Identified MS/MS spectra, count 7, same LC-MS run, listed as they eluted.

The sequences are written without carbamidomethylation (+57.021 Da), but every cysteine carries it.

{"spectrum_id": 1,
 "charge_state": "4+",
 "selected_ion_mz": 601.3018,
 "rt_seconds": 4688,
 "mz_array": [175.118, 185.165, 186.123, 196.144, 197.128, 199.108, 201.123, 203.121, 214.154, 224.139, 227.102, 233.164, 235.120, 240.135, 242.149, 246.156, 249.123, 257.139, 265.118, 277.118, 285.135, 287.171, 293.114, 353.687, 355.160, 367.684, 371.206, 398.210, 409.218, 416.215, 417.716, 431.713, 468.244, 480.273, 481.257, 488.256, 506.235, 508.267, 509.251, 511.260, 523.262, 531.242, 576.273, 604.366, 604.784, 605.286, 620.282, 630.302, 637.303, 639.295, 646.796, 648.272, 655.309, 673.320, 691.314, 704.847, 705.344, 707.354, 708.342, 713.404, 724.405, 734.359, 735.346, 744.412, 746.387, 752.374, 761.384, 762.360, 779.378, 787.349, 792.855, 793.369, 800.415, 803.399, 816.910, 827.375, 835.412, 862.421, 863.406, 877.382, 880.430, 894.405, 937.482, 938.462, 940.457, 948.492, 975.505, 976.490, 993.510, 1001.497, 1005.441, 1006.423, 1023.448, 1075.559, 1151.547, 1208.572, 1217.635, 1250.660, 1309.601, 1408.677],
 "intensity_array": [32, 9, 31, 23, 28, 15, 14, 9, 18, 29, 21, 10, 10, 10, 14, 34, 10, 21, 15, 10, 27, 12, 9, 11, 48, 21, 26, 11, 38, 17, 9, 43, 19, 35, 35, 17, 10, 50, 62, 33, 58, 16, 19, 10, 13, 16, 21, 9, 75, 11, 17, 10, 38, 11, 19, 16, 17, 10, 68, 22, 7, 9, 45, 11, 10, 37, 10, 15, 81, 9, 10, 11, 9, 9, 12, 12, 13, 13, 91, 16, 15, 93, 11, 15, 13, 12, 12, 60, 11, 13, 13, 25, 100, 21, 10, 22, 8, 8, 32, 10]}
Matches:
- QLFHPEQLVTGKEDAANNYAR at M+1 - good
Mods: none | Formula: C105H161N31O34 | Monoisotopic mass: 2400.1822 Da
Annotation: 175.118 -> y1; 186.123 -> int GK; 199.108 -> int PE-CO; 201.123 -> int VT; 214.154 -> a2; 224.139 -> b2-H2O; 227.102 -> int PE; 235.120 -> int HP; 242.149 -> b2; 246.156 -> y2; 257.139 -> int FH-CO; 285.135 -> int FH; 287.171 -> int TGK; 355.160 -> int PEQ; 367.684 -> b6-H2O++; 371.206 -> b3-H2O; 409.218 -> y3; 416.215 -> int TGKE; 431.713 -> b7-H2O++; 468.244 -> int PEQL; 488.256 -> b8-H2O++; 506.235 -> y4-NH3; 508.267 -> b4-H2O; 509.251 -> b4-NH3; 523.262 -> y4; 576.273 -> y10++; 604.784 -> y11++; 605.286 -> y11++ isotope; 620.282 -> y5-NH3; 637.303 -> y5; 646.796 -> y12-NH3++; 655.309 -> y12++; 691.314 -> y6-NH3; 704.847 -> y13++; 705.344 -> y13++ isotope; 708.342 -> y6; 734.359 -> b6-H2O; 735.346 -> b6-NH3; 752.374 -> b6; 761.384 -> y14++; 779.378 -> y7; 803.399 -> b14-NH3++; 862.421 -> b7-H2O; 863.406 -> b7-NH3; 877.382 -> y8-NH3; 880.430 -> b7; 894.405 -> y8; 938.462 -> y17++; 975.505 -> b8-H2O; 976.490 -> b8-NH3; 993.510 -> b8; 1005.441 -> y9-H2O; 1006.423 -> y9-NH3; 1023.448 -> y9; 1075.559 -> b9-NH3; 1151.547 -> y10; 1208.572 -> y11; 1250.660 -> b11; 1309.601 -> y12; 1408.677 -> y13

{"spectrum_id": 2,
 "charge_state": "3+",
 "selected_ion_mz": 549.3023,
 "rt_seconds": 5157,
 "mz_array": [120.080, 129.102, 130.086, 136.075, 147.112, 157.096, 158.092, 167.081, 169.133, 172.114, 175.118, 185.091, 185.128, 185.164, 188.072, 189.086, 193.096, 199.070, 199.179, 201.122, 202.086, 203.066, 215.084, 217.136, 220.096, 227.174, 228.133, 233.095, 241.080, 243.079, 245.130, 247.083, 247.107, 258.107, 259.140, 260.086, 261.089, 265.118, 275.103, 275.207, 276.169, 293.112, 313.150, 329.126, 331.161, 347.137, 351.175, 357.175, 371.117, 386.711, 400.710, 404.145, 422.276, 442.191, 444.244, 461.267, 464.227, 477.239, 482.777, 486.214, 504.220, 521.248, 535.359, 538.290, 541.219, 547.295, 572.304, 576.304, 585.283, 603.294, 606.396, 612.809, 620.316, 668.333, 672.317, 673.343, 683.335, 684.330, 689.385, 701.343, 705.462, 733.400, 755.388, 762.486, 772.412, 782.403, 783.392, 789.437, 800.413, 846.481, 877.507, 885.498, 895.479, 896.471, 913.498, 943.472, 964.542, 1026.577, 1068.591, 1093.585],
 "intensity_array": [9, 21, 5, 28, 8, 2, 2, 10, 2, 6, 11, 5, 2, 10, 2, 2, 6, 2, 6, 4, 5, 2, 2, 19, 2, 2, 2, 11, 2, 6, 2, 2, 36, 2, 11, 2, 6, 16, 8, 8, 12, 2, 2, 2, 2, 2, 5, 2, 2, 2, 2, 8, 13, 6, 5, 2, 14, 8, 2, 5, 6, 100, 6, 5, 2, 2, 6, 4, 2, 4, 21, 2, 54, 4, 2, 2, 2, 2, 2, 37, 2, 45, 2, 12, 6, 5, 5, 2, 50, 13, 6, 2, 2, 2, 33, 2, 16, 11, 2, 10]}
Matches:
- KSDIQEVILVGGMTR - firm
Mods: none | Formula: C70H124N20O23S | Monoisotopic mass: 1644.8869 Da | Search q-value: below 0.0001
Annotation: 129.102 -> int VG-CO; 157.096 -> int VG; 158.092 -> y1-NH3; 175.118 -> y1; 199.179 -> int IL-CO; 203.066 -> int SD; 215.084 -> int MT-H2O; 227.174 -> int IL; 233.095 -> int MT; 258.107 -> int QE; 259.140 -> y2-NH3; 276.169 -> y2; 313.150 -> b3-H2O; 331.161 -> b3; 347.137 -> int GGMT; 351.175 -> b6++; 357.175 -> int DIQ; 400.710 -> b7++; 444.244 -> b4; 464.227 -> y4; 486.214 -> int DIQE; 504.220 -> y5-NH3; 521.248 -> y5; 572.304 -> b5; 603.294 -> y6-NH3; 620.316 -> y6; 683.335 -> b6-H2O; 701.343 -> b6; 733.400 -> y7; 772.412 -> a7; 782.403 -> b7-H2O; 783.392 -> b7-NH3; 800.413 -> b7; 846.481 -> y8; 885.498 -> a8; 895.479 -> b8-H2O; 896.471 -> b8-NH3; 913.498 -> b8; 1026.577 -> b9
Probable second peptide in the scan: EYEMESDGVALFKK, 3+, precursor 549.26. Ions: 147.112 -> y1; 275.207 -> y2; 293.112 -> b2; 422.276 -> y3; 535.359 -> y4; 606.396 -> y5; 705.462 -> y6; 762.486 -> y7; 877.507 -> y8; 964.542 -> y9; 1093.585 -> y10

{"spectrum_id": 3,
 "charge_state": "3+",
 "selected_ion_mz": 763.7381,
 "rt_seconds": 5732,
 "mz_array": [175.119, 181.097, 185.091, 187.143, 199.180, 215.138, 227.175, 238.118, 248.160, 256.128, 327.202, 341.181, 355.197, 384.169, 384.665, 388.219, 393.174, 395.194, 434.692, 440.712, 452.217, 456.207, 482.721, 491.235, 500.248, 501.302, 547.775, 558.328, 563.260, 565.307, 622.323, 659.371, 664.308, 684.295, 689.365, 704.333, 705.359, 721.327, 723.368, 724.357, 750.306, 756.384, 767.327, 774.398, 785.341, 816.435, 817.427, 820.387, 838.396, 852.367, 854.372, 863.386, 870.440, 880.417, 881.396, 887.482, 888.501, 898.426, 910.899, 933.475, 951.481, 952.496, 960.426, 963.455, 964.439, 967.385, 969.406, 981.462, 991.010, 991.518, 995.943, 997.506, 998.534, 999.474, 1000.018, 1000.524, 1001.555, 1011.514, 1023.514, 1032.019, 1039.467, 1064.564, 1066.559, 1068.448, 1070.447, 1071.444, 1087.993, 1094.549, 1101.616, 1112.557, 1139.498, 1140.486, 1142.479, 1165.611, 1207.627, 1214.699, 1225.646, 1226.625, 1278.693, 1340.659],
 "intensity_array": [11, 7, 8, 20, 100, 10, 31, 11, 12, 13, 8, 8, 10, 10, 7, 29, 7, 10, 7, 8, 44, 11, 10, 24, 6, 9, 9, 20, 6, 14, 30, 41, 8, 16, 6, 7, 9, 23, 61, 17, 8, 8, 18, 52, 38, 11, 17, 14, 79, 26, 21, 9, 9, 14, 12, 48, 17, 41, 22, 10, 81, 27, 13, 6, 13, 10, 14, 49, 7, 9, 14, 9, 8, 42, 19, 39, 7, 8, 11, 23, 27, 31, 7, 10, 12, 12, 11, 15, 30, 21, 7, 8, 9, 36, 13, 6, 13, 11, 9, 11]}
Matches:
- IIPDKDNNTLTIIDTGIGM[Oxidation]TK - firm
Mods: oxidation on M19 | Formula: C98H169N25O35S | Monoisotopic mass: 2288.1934 Da | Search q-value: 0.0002
Annotation: 199.180 -> a2; 227.175 -> b2; 248.160 -> y2; 341.181 -> int PDK; 388.219 -> y4-CH4SO; 395.194 -> y3; 452.217 -> y4; 456.207 -> int PDKD; 501.302 -> y5-CH4SO; 565.307 -> y5; 622.323 -> y6; 659.371 -> y7-CH4SO; 684.295 -> int PDKDNN; 705.359 -> y7-H2O; 723.368 -> y7; 774.398 -> y8-CH4SO; 820.387 -> y8-H2O; 838.396 -> y8; 887.482 -> y9-CH4SO; 933.475 -> y9-H2O; 951.481 -> y9; 1000.018 -> y19-CH4SO++; 1000.524 -> y19-CH4SO++ isotope; 1011.514 -> b9; 1023.514 -> y19-NH3++; 1032.019 -> y19++; 1064.564 -> y10; 1101.616 -> y11-CH4SO; 1165.611 -> y11; 1207.627 -> b11-H2O; 1214.699 -> y12-CH4SO; 1225.646 -> b11; 1278.693 -> y12

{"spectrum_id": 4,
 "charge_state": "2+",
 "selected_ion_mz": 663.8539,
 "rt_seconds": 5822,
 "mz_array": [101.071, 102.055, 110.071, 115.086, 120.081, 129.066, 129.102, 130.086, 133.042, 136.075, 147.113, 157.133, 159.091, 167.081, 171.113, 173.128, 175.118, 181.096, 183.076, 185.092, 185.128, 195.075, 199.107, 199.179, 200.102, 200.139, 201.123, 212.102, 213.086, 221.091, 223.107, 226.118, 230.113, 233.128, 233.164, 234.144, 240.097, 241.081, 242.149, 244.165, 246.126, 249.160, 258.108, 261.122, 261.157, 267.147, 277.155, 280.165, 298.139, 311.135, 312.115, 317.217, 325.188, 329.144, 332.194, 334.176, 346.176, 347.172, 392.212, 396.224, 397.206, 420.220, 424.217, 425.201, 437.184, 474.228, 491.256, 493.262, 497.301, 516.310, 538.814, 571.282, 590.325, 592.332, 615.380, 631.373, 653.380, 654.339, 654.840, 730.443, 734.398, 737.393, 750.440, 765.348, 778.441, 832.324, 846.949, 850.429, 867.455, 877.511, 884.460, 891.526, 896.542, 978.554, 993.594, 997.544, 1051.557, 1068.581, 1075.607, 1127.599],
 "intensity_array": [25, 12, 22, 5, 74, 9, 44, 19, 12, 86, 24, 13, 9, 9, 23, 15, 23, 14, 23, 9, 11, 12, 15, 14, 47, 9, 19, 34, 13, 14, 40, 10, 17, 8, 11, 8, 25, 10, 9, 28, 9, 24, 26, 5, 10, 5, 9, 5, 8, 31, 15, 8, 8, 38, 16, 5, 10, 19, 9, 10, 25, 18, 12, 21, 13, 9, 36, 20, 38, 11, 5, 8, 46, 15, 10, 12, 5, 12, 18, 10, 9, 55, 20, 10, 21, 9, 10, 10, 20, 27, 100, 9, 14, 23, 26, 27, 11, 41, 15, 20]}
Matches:
- AQFLQFVTGTSK - firm
Mods: none | Formula: C61H95N15O18 | Monoisotopic mass: 1325.6980 Da | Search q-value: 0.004
Annotation: 101.071 -> imm(Q); 120.081 -> imm(F); 129.102 -> y1-H2O; 130.086 -> y1-NH3; 147.113 -> y1; 183.076 -> b2-NH3; 200.102 -> b2; 234.144 -> y2; 347.172 -> b3; 392.212 -> y4; 493.262 -> y5; 571.282 -> b5-NH3; 592.332 -> y6; 654.840 -> parent-H2O++; 850.429 -> y8-NH3; 867.455 -> y8; 1127.599 -> y10
Probable second peptide in the scan: QEAIFFVAGTSR, 2+, precursor 663.35. Ions: 175.118 -> y1; 258.108 -> b2; 329.144 -> b3; 420.220 -> y4; 491.256 -> y5; 590.325 -> y6; 737.393 -> y7; 884.460 -> y8; 997.544 -> y9; 1068.581 -> y10

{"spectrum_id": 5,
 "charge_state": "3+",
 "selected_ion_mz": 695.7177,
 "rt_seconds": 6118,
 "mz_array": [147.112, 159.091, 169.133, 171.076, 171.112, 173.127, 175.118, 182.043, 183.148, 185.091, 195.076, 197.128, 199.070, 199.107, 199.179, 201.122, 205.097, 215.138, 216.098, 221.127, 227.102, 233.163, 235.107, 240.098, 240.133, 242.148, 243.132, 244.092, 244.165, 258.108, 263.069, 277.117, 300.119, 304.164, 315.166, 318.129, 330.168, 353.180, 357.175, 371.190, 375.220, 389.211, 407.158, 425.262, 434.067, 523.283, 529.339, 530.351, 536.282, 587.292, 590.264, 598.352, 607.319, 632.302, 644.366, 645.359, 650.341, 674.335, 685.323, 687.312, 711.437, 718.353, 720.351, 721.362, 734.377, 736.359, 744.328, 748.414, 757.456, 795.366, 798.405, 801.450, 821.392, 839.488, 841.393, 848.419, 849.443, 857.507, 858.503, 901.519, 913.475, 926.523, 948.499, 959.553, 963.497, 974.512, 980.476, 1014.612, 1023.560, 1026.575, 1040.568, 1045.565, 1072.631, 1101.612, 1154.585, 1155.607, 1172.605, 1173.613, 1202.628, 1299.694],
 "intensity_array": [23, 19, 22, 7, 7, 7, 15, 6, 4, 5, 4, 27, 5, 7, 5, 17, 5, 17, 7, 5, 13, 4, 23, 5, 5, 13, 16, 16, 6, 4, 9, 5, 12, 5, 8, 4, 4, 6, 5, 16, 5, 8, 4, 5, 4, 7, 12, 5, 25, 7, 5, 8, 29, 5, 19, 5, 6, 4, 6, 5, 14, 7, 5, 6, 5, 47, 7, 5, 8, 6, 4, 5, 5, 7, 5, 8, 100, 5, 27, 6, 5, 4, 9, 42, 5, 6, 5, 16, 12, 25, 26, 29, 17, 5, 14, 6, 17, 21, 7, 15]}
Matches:
- VKEQLLQSNPVLEAFGNAK - firm
Mods: none | Formula: C93H153N25O29 | Monoisotopic mass: 2084.1266 Da | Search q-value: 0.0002
Annotation: 147.112 -> y1; 201.122 -> y2-NH3; 304.164 -> y6++; 315.166 -> y3-NH3; 353.180 -> int EQL-H2O; 371.190 -> int EQL; 389.211 -> y4; 523.283 -> y10++; 536.282 -> y5; 598.352 -> b5; 607.319 -> y6; 711.437 -> b6; 718.353 -> y7-H2O; 736.359 -> y7; 839.488 -> b7; 849.443 -> y8; 926.523 -> b8; 948.499 -> y9; 1040.568 -> b9; 1045.565 -> y10

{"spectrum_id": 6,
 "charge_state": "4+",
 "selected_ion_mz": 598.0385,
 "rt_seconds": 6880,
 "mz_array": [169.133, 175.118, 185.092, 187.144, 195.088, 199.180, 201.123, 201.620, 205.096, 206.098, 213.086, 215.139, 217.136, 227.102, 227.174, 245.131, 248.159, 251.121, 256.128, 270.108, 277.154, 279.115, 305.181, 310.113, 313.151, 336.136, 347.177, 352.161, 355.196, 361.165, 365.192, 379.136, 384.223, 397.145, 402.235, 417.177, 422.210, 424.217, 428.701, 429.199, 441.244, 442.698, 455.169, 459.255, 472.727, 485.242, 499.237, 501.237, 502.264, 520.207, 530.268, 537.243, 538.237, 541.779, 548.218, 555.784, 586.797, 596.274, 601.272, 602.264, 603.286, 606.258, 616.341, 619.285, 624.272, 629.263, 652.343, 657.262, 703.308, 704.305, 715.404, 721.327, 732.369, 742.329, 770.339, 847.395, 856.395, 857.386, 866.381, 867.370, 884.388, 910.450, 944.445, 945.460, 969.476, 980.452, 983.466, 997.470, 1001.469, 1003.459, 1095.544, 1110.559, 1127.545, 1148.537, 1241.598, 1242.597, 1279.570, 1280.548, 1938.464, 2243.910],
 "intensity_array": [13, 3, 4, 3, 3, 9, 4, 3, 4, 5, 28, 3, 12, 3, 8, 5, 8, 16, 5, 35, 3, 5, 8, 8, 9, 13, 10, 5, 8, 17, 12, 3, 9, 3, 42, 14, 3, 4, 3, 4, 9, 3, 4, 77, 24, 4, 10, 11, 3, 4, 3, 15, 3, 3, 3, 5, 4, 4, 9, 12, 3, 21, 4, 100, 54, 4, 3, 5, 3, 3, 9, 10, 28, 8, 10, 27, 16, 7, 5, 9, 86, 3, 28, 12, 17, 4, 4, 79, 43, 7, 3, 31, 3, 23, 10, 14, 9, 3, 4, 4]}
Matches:
- NLHGDSPYLIMFGPDICGPGTK - firm
Mods: only the fixed ones | Formula: C106H161N27O32S2 | Monoisotopic mass: 2388.1242 Da | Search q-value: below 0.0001
Annotation: 185.092 -> int SP; 195.088 -> int HG; 199.180 -> int LI-CO; 201.620 -> y4++; 205.096 -> int FG; 213.086 -> int PD; 217.136 -> int IM-CO; 227.174 -> int LI; 245.131 -> int IM; 248.159 -> y2; 251.121 -> int MF-CO; 256.128 -> int PGT; 270.108 -> int GPD; 277.154 -> int YL; 279.115 -> int MF; 305.181 -> y3; 310.113 -> int HGD; 313.151 -> int GPGT; 336.136 -> int MFG; 347.177 -> b3-H2O; 352.161 -> b7-H2O++; 361.165 -> b7++; 365.192 -> b3; 384.223 -> y4-H2O; 397.145 -> int HGDS; 402.235 -> y4; 417.177 -> int FGPD; 422.210 -> b4; 441.244 -> y5-H2O; 442.698 -> b8++; 459.255 -> y5; 472.727 -> y9++; 499.237 -> b9++; 501.237 -> y10++; 520.207 -> b5-NH3; 537.243 -> b5; 555.784 -> b10++; 596.274 -> a6; 601.272 -> y6-H2O; 602.264 -> y6-NH3; 606.258 -> b6-H2O; 619.285 -> y6; 624.272 -> b6; 703.308 -> b7-H2O; 704.305 -> b7-NH3; 721.327 -> b7; 732.369 -> y7; 847.395 -> y8; 856.395 -> a8; 866.381 -> b8-H2O; 867.370 -> b8-NH3; 884.388 -> b8; 944.445 -> y9; 969.476 -> a9; 980.452 -> b9-NH3; 983.466 -> y10-H2O; 997.470 -> b9; 1001.469 -> y10; 1110.559 -> b10; 1148.537 -> y11; 1241.598 -> b11; 1242.597 -> b11 isotope; 1279.570 -> y12

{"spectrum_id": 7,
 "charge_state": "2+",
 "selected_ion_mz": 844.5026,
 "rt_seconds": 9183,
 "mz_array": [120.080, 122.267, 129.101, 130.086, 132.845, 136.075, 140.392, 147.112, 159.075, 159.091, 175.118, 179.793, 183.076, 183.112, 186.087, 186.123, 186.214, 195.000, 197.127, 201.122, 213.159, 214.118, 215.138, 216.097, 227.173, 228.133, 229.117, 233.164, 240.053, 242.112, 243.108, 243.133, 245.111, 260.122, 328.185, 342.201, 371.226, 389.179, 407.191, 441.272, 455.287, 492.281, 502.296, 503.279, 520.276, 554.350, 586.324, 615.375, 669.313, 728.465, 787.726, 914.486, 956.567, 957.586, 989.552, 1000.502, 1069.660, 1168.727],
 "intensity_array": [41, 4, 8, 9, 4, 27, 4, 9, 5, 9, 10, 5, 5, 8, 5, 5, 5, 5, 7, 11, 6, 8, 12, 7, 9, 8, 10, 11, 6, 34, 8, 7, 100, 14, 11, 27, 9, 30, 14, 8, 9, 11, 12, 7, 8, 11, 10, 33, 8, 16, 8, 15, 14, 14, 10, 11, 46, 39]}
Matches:
- TGTFIVIDIILNQIK - firm
Mods: none | Formula: C79H134N18O22 | Monoisotopic mass: 1686.9920 Da | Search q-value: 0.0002
Annotation: 120.080 -> imm(F); 129.101 -> y1-H2O; 130.086 -> y1-NH3; 147.112 -> y1; 159.075 -> b2; 201.122 -> int ID-CO; 213.159 -> int IV; 227.173 -> int II; 228.133 -> int LN; 229.117 -> int ID; 242.112 -> b3-H2O; 243.108 -> int NQ; 260.122 -> b3; 328.185 -> int VID; 342.201 -> int IDI; 371.226 -> y3-NH3; 389.179 -> b4-H2O; 407.191 -> b4; 455.287 -> int IDII; 492.281 -> a5; 502.296 -> y4; 520.276 -> b5; 615.375 -> y5; 728.465 -> y6; 956.567 -> y8; 1069.660 -> y9; 1168.727 -> y10

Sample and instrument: organism=Mytilus edulis. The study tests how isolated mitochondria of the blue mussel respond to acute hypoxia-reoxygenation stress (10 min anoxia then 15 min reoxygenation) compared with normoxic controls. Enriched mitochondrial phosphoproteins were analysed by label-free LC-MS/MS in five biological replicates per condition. Experimental condition: material: digestive gland mitochondria; extract: phosphoprotein enrichment; treatment: hypoxia-reoxygenation (10 min anoxia, 15 min reoxygenation). Enzyme used for proteolysis: trypsin. Instrument of acquisition: Q Exactive.